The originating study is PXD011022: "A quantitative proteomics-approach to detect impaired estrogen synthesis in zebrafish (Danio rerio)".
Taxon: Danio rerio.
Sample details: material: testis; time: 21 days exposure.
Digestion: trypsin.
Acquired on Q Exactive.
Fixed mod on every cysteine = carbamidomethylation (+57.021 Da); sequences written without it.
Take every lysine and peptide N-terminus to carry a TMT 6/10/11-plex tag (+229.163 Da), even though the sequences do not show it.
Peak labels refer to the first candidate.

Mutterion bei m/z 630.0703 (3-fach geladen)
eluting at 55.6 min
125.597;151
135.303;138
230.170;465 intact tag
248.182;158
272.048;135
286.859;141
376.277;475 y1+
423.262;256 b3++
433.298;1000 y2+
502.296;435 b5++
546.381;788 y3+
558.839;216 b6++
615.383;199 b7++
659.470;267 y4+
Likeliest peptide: KEEASLIILGK (very strong, 99%)
PTMs: only the fixed ones
Mass error: -6.5 ppm
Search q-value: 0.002
Taxon: Danio rerio
Observed mass: 1887.189 Da
Stretches of unproven order: K1-E3, A4-S5